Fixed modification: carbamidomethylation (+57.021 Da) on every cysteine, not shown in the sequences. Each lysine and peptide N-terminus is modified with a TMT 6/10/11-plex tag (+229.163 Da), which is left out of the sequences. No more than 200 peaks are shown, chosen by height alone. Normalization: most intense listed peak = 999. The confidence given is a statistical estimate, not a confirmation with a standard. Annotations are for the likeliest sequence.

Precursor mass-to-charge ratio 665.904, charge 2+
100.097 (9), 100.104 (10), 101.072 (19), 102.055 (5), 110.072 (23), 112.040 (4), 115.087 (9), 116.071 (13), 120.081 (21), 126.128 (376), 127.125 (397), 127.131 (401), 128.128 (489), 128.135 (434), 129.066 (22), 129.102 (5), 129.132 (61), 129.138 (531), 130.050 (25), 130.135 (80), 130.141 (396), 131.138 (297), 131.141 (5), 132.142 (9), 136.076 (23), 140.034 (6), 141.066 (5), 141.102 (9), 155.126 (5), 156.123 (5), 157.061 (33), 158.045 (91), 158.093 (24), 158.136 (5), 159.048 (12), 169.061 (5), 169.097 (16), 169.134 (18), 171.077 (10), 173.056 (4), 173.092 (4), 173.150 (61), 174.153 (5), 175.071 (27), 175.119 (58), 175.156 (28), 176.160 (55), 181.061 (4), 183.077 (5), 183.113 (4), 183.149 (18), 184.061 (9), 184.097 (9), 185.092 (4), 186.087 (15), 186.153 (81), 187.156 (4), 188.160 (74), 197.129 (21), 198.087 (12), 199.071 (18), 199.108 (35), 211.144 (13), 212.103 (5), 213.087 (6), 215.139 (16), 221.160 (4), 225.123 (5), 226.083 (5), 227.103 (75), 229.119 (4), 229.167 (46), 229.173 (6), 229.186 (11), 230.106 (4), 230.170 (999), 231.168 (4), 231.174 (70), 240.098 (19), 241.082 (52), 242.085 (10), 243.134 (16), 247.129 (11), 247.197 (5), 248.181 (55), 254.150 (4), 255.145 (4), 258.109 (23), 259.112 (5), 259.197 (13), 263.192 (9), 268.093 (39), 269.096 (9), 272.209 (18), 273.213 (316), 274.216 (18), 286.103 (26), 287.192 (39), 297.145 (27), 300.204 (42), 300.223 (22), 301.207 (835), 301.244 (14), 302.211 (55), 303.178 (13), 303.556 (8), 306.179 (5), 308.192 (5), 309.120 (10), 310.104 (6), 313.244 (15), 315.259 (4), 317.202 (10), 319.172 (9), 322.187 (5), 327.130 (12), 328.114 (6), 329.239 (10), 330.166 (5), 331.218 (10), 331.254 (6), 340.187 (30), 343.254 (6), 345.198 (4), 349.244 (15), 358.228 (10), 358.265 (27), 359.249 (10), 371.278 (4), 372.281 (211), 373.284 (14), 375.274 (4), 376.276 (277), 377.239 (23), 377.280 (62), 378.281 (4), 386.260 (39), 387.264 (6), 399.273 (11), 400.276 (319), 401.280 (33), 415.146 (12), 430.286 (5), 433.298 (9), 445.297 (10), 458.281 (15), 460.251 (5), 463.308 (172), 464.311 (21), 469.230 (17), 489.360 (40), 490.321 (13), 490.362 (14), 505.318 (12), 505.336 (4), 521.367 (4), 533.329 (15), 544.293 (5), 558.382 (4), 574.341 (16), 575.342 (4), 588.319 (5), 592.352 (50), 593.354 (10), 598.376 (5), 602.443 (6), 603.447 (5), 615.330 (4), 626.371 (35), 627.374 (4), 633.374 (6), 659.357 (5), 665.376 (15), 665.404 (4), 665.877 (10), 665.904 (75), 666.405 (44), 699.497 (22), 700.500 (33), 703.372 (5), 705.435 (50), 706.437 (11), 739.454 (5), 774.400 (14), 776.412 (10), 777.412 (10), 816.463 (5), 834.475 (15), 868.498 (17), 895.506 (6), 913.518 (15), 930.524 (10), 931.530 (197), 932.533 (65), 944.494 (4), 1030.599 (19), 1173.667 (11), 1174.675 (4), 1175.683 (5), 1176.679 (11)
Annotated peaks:
y1	376.28
y2	463.31
y3	592.35
y4	705.44
y5	834.48
y6	931.53
y7	1030.60
b1	301.21
b2	400.28
b4	626.37
b5	739.45
b6	868.50
y1-H2O	358.27
y1-NH3	359.25
y2-H2O	445.30
y3-H2O	574.34
y5-H2O	816.46
y6-H2O	913.52
a1	273.21
a2	372.28
a4	598.38
parent^2	665.90
internal VP-CO	169.13
internal VP	197.13
internal PE-CO	199.11
internal EL-CO	215.14
internal EL-H2O	225.12
internal PE	227.10
internal EL	243.13
internal LES	330.17
internal PEL	340.19
internal PELE	469.23
imm E	102.06
intact tag	230.17
reporter ion	126.13
reporter ion	127.13
reporter ion	127.13
reporter ion	128.13
reporter ion	128.14
reporter ion	129.13
reporter ion	129.14
reporter ion	130.14
reporter ion	130.14
reporter ion	131.14
reporter ion	131.14
reporter ion isotope	132.14
intact tag isotope	231.17
a1 isotope	274.22
b1 isotope	302.21
a2 isotope	373.28
y1 isotope	377.28
y1 2nd isotope	378.28
b2 isotope	401.28
y2 isotope	464.31
y3-H2O isotope	575.34
y3 isotope	593.35
b4 isotope	627.37
parent^2 isotope	666.41
y4 isotope	706.44
y6 isotope	932.53
Shortlist:
1. AVPELESK [very strong]
PTMs: only the fixed ones
Formula: C54[13C]8H105N11[15N]2O18
Bond coverage: 7 of 7
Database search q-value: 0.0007
Precursor neutral mass: 1329.793 Da
Order not shown by the fragments: none

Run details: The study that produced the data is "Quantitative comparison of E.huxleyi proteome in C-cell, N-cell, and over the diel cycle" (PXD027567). Species sampled: Emiliania huxleyi. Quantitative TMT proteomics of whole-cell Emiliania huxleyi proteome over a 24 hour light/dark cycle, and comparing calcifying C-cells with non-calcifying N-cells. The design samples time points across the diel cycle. Proteolytic enzyme: trypsin. Instrument: Q Exactive HF, HCD.